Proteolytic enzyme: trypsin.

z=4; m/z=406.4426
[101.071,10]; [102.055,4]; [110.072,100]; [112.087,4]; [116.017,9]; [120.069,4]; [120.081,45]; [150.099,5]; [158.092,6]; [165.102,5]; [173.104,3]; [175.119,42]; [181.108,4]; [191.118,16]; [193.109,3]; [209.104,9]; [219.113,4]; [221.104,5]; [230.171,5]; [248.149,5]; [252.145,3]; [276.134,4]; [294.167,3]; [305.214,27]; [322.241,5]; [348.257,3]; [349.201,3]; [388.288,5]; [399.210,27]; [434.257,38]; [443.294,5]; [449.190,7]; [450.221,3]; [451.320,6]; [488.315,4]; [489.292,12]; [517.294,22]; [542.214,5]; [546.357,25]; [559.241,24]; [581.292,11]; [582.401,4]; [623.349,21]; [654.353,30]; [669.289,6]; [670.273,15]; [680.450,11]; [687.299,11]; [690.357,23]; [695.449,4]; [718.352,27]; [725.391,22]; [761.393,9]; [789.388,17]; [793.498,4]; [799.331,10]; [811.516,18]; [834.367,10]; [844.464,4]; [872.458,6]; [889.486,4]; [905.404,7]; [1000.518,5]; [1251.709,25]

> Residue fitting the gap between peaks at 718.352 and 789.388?
Gap: 71.036 | Match: alanine (A) | Residue mass: 71.037

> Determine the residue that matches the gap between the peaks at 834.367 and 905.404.
Taking the difference yields 71.037, in agreement with alanine (A), residue mass 71.037.

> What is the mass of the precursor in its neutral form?
It comes to 1621.741 Da, via (m/z − 1.00728) × 4.

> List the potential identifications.
- [TMTpro]-EM[Oxidation]HAFQC[Carbamidomethyl]SHR	high

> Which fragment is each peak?
y(1) +R 175.12
y(3) +SH 399.21
y(4) +C[Carbamidomethyl] 559.24
y(5) +Q 687.30
y(6) +F 834.37
y(7) +A 905.40
b(1) +[TMTpro]-E 434.26
b(2) +M[Oxidation] 581.29
b(3) +H 718.35
b(4) +A 789.39
y(1)-NH3 158.09
y(2)-H2O 294.17
y(4)-NH3 542.21
y(5)-H2O 669.29
y(5)-NH3 670.27
b(2)-CH4SO 517.29
b(3)-CH4SO 654.35
b(4)-CH4SO 725.39
b(5)-CH4SO 872.46
b(6)-CH4SO 1000.52
a(3) 690.36
a(4) 761.39
int. HA-CO 181.11
int. AF-CO 191.12
int. HA 209.10
int. AF 219.11
int. FQ 276.13
Q immonium 101.07
E immonium 102.06
H immonium 110.07
R-NH3 immonium 112.09
F immonium 120.08
cleaved tag 305.21

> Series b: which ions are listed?
b1, b2, b3 and b4.

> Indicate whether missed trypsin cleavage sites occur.
No.

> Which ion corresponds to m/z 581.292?
The peak at m/z 581.292 is the ion b(2), which here means the first 2 residues (EM), charge 1+.

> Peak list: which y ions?
y1, y3, y4, y5, y6 and y7.